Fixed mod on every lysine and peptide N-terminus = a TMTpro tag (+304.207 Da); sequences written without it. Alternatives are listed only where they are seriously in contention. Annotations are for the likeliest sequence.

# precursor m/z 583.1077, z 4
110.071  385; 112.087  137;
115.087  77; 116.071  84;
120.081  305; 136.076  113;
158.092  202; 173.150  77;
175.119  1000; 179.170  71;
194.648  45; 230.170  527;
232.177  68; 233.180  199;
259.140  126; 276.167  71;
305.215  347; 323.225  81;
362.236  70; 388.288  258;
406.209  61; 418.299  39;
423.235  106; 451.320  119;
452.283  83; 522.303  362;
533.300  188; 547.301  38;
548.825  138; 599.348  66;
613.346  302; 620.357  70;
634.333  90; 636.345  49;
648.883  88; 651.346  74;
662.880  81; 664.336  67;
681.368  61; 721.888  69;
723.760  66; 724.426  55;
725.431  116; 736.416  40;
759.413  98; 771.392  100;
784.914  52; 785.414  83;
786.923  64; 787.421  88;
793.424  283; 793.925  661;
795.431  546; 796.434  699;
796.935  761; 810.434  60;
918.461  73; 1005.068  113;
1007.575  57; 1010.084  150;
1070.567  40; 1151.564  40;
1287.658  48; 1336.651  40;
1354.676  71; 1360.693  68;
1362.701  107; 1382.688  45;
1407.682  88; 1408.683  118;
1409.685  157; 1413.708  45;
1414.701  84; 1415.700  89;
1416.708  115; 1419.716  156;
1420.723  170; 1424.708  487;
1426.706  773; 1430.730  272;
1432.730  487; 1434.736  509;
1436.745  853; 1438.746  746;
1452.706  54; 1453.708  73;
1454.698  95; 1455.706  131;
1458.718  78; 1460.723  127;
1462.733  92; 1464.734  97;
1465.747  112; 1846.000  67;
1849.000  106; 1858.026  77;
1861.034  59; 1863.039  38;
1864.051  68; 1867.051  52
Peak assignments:
mz,ion
175.119,y1+
547.301,y4+
634.333,y5+
771.392,y6+
918.461,y7+
158.092,y1-NH3+
110.071,imm(H)
112.087,imm(R-NH3)
120.081,imm(F)
305.215,whole tag
Peptide call: KIEKFHSQLMR
Probability correct: 99%
Other contenders: -
PTMs: only the fixed ones
Matched intensity: 15%
Bonds covered: 5 of 10
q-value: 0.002
From protein: Signal recognition particle 9 kDa protein (SRP9, P49458)
Location: 61-71
Order taken from the database: K1-K4, Q8-M10

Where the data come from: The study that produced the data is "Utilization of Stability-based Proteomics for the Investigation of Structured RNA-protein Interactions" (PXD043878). Source organism: Homo sapiens. The sample: strain: LNCaP; material: nuclear lysate. Protein cleavage by trypsin. MS/MS on Orbitrap Exploris 480, fragmentation by HCD.